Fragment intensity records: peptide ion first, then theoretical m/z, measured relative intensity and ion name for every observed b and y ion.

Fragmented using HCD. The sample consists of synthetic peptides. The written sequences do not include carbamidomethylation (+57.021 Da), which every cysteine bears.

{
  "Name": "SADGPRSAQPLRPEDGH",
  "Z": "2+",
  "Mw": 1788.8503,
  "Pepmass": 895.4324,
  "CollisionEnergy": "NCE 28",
  "peaks": [[554.221, 3, "y(5)"], [618.826, 4, "b(12)++"], [731.873, 5, "b(14)++"], [758.884, 100, "y(14)++"], [789.387, 57, "b(15)++"], [816.398, 2, "y(15)++"], [817.898, 4, "b(16)++"], [870.406, 2, "b(9)"], [920.458, 2, "y(8)"]]
}

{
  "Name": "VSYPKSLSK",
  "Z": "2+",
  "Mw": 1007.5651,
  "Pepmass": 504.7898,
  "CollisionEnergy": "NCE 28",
  "peaks": [[147.113, 9, "y(1)"], [187.108, 19, "b(2)"], [234.145, 5, "y(2)"], [330.208, 13, "y(6)++"], [347.229, 1, "y(3)"], [350.171, 2, "b(3)"], [411.740, 50, "y(7)++"], [434.261, 5, "y(4)"], [455.256, 33, "y(8)++"], [562.356, 4, "y(5)"], [659.409, 100, "y(6)"], [775.435, 4, "b(7)"], [822.472, 35, "y(7)"], [862.467, 4, "b(8)"], [909.504, 41, "y(8)"]]
}

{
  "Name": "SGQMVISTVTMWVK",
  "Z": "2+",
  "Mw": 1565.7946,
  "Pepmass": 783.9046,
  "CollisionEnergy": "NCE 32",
  "peaks": [[145.061, 12, "b(2)"], [147.113, 16, "y(1)"], [246.181, 13, "y(2)"], [273.119, 88, "b(3)"], [404.160, 49, "b(4)"], [432.261, 31, "y(3)"], [503.228, 34, "b(5)"], [563.301, 17, "y(4)"], [616.312, 6, "b(6)"], [664.349, 25, "y(5)"], [703.344, 6, "b(7)"], [763.417, 13, "y(6)"], [864.465, 42, "y(7)"], [951.497, 86, "y(8)"], [1064.581, 100, "y(9)"], [1163.649, 36, "y(10)"], [1294.690, 22, "y(11)"]]
}

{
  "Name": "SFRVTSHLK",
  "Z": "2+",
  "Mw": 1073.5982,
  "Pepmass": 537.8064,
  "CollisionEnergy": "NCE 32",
  "peaks": [[147.113, 34, "y(1)"], [235.108, 2, "b(2)"], [260.197, 36, "y(2)"], [391.209, 5, "b(3)"], [397.256, 2, "y(3)"], [408.212, 100, "b(7)++"], [464.754, 27, "b(8)++"], [484.288, 3, "y(4)"], [490.277, 2, "b(4)"], [585.336, 3, "y(5)"], [591.325, 8, "b(5)"], [678.357, 34, "b(6)"], [684.404, 5, "y(6)"], [815.416, 94, "b(7)"], [928.500, 26, "b(8)"]]
}

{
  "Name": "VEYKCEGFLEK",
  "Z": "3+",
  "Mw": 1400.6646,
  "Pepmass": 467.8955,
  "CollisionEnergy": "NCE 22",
  "peaks": [[147.113, 4, "y(1)"], [229.118, 23, "b(2)"], [276.155, 1, "y(2)"], [389.239, 3, "y(3)"], [505.752, 9, "y(8)++"], [536.308, 3, "y(4)"], [587.284, 100, "y(9)++"], [593.329, 5, "y(5)"], [651.805, 55, "y(10)++"], [722.372, 1, "y(6)"], [882.403, 9, "y(7)"]]
}

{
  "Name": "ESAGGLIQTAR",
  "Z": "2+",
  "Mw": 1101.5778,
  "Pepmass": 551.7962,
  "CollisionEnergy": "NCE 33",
  "peaks": [[175.119, 28, "y(1)"], [217.082, 9, "b(2)"], [246.156, 12, "y(2)"], [294.677, 2, "y(5)++"], [347.204, 28, "y(3)"], [402.162, 2, "b(5)"], [475.262, 80, "y(4)"], [515.246, 4, "b(6)"], [588.346, 100, "y(5)"], [701.430, 25, "y(6)"], [758.452, 38, "y(7)"], [815.473, 74, "y(8)"], [886.510, 41, "y(9)"], [973.543, 6, "y(10)"]]
}

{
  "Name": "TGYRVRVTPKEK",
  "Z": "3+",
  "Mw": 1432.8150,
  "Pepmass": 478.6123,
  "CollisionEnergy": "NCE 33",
  "peaks": [[147.113, 35, "y(1)"], [159.076, 4, "b(2)"], [276.155, 9, "y(2)"], [367.209, 9, "b(6)++"], [467.267, 26, "b(8)++"], [501.303, 6, "y(4)"], [515.793, 1, "b(9)++"], [579.841, 100, "b(10)++"], [602.351, 1, "y(5)"], [644.362, 84, "b(11)++"], [666.891, 1, "y(11)++"], [701.419, 1, "y(6)"]]
}

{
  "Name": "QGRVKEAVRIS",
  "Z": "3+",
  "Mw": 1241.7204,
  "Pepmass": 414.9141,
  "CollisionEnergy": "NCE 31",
  "peaks": [[106.050, 7, "y(1)"], [219.134, 3, "y(2)"], [273.174, 1, "y(5)++"], [342.188, 5, "b(3)"], [349.701, 4, "b(6)++"], [375.235, 24, "y(3)"], [385.219, 1, "b(7)++"], [401.743, 4, "y(7)++"], [441.257, 21, "b(4)"], [474.303, 45, "y(4)"], [512.804, 1, "b(9)++"], [529.327, 3, "y(9)++"], [545.341, 100, "y(5)"], [557.838, 43, "y(10)++"], [569.352, 14, "b(5)"], [674.383, 62, "y(6)"], [802.478, 4, "y(7)"], [901.547, 3, "y(8)"]]
}

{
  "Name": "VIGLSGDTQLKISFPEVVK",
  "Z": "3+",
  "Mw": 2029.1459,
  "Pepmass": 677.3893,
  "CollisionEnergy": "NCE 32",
  "peaks": [[147.113, 12, "y(1)"], [213.160, 31, "b(2)"], [246.181, 19, "y(2)"], [270.181, 27, "b(3)"], [345.250, 8, "y(3)"], [571.345, 21, "y(5)"], [694.911, 13, "y(12)++"], [718.413, 8, "y(6)"], [752.424, 3, "y(13)++"], [780.935, 16, "y(14)++"], [805.445, 20, "y(7)"], [824.451, 46, "y(15)++"], [843.459, 3, "b(16)++"], [880.993, 9, "y(16)++"], [909.504, 100, "y(17)++"], [918.529, 18, "y(8)"], [966.046, 8, "y(18)++"], [1046.625, 14, "y(9)"], [1159.708, 7, "y(10)"], [1287.767, 1, "y(11)"]]
}

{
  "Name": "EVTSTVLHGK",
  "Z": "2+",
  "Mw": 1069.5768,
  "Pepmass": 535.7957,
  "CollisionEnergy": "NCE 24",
  "peaks": [[147.113, 2, "y(1)"], [204.134, 14, "y(2)"], [229.118, 37, "b(2)"], [330.166, 7, "b(3)"], [341.193, 16, "y(3)"], [371.216, 6, "y(7)++"], [417.198, 2, "b(4)"], [421.740, 45, "y(8)++"], [454.277, 18, "y(4)"], [471.274, 7, "y(9)++"], [553.346, 16, "y(5)"], [617.314, 1, "b(6)"], [654.393, 22, "y(6)"], [730.398, 2, "b(7)"], [741.425, 33, "y(7)"], [842.473, 100, "y(8)"], [867.457, 6, "b(8)"], [924.479, 2, "b(9)"]]
}

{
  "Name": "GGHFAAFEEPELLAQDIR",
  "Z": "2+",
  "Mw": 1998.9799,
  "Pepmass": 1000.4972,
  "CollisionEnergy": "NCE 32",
  "peaks": [[175.119, 17, "y(1)"], [252.109, 100, "b(3)"], [288.203, 75, "y(2)"], [399.178, 48, "b(4)"], [403.230, 5, "y(3)"], [470.215, 53, "b(5)"], [531.289, 7, "y(4)"], [541.252, 57, "b(6)"], [602.326, 13, "y(5)"], [688.320, 21, "b(7)"], [715.410, 8, "y(6)"], [817.363, 17, "b(8)"], [828.494, 12, "y(7)"], [943.476, 5, "y(16)++"], [946.405, 18, "b(9)"], [1054.589, 76, "y(9)"], [1183.632, 38, "y(10)"], [1312.674, 37, "y(11)"], [1459.743, 46, "y(12)"], [1530.780, 39, "y(13)"], [1601.817, 37, "y(14)"], [1748.885, 17, "y(15)"]]
}

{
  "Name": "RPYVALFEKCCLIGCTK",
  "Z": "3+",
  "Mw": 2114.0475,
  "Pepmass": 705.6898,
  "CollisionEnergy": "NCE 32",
  "peaks": [[147.113, 50, "y(1)"], [248.160, 33, "y(2)"], [254.161, 4, "b(2)"], [350.711, 4, "b(6)++"], [408.191, 22, "y(3)"], [417.224, 8, "b(3)"], [424.245, 4, "b(7)++"], [465.213, 97, "y(4)"], [506.225, 8, "y(8)++"], [516.293, 20, "b(4)"], [570.272, 25, "y(9)++"], [578.297, 65, "y(5)"], [587.330, 55, "b(5)"], [632.829, 33, "b(10)++"], [634.793, 7, "y(10)++"], [691.381, 39, "y(6)"], [700.414, 100, "b(6)"], [708.328, 5, "y(11)++"], [712.844, 14, "b(11)++"], [769.386, 22, "b(12)++"], [800.388, 5, "y(13)++"], [825.928, 8, "b(13)++"], [847.482, 56, "b(7)"], [851.411, 55, "y(7)"], [976.525, 94, "b(8)"], [979.980, 7, "y(16)++"], [1011.442, 78, "y(8)"], [1104.620, 23, "b(9)"], [1139.537, 18, "y(9)"], [1268.580, 10, "y(10)"], [1415.648, 5, "y(11)"]]
}